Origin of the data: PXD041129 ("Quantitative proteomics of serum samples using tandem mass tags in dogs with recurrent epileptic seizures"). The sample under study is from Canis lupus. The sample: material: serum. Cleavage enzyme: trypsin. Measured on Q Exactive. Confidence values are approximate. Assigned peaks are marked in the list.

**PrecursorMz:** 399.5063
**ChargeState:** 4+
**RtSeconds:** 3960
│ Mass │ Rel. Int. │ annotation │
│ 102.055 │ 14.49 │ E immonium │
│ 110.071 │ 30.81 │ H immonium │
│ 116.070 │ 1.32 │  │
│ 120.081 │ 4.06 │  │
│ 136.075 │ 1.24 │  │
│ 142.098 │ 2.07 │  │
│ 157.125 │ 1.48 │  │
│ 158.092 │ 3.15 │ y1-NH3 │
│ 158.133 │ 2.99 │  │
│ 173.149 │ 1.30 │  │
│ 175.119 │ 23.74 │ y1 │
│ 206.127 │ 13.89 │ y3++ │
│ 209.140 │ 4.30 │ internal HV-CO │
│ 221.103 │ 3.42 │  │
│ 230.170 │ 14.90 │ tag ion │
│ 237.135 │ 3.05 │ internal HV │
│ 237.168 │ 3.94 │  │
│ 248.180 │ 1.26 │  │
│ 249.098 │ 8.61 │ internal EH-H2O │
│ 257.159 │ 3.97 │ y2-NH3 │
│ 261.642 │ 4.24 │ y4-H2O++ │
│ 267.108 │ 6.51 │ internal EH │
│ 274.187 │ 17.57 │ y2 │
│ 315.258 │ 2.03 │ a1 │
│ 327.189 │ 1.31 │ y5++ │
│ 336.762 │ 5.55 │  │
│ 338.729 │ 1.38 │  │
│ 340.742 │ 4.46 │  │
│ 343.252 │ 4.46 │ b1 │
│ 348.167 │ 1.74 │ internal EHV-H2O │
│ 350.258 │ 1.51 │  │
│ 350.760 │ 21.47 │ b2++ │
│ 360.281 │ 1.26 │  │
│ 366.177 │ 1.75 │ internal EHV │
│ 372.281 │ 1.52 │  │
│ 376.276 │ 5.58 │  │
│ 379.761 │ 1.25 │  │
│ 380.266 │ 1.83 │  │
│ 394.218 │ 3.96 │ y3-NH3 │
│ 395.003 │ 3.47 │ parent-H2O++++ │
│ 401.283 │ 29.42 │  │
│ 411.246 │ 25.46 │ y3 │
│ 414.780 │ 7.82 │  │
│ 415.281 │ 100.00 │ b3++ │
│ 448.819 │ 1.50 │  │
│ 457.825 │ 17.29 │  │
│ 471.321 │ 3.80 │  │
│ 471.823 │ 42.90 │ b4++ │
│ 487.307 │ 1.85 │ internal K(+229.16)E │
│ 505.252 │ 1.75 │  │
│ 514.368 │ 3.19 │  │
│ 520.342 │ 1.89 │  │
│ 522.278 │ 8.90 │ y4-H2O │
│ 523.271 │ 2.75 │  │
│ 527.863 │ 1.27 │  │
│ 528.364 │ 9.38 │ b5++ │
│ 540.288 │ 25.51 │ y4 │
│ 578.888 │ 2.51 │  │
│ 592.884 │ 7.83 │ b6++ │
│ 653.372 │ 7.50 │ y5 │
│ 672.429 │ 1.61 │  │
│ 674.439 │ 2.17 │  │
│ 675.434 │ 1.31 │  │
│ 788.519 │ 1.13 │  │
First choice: (+229.16)-IK(+229.16)EIIEHVR
Assignment confidence: 0.99
Alternatives: none in contention
Monoisotopic mass: 1593.9972 Da
Error: -0.7 ppm
Intensity explained: 77%
Bond coverage: 8 of 8
Protein match: Apolipoprotein B (APOB, A0A8I3S4D1)
Position in protein: 2305-2313
Residues whose order the peaks leave open: none